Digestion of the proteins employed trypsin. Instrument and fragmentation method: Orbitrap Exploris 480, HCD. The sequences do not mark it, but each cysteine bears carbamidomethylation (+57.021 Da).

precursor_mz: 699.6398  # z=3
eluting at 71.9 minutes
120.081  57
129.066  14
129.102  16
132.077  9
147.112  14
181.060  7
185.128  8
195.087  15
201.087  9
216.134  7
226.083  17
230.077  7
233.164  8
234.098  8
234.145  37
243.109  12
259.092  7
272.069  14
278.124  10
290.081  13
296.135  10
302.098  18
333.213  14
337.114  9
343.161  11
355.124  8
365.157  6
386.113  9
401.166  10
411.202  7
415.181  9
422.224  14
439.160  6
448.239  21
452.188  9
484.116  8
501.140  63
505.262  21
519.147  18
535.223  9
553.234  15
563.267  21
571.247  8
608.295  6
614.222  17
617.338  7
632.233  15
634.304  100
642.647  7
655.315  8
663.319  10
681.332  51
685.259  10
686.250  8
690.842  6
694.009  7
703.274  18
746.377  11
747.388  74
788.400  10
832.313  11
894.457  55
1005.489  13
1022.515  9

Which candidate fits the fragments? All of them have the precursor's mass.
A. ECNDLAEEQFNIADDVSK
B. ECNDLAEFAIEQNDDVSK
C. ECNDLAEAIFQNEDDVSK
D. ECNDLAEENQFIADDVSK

D. Ion types: b and y; matched: 12 for A, 10 for B, 10 for C and 14 for D.

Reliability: 0.99
Ions assigned:
mz,ion
634.304,y6
747.388,y7
501.140,b4-18
120.081,immonium F
894.457,y8
234.145,y2
448.239,y4
563.267,y5
519.147,b4
703.274,b6
302.098,int(ADD)
614.222,b5-18
129.102,y1-18
632.233,b5
147.112,y1
333.213,y3
272.069,b2-18
290.081,b2
1005.489,y9-17
243.109,int(NQ)
832.313,b7
343.161,int(NDL)
401.166,int(ADDV)
685.259,b6-18
386.113,b3-18
201.087,int(AE)
1022.515,y9
415.181,int(IADD)
686.250,b6-17
185.128,int(LA)
230.077,int(ND)
216.134,y2-18
259.092,int(EE)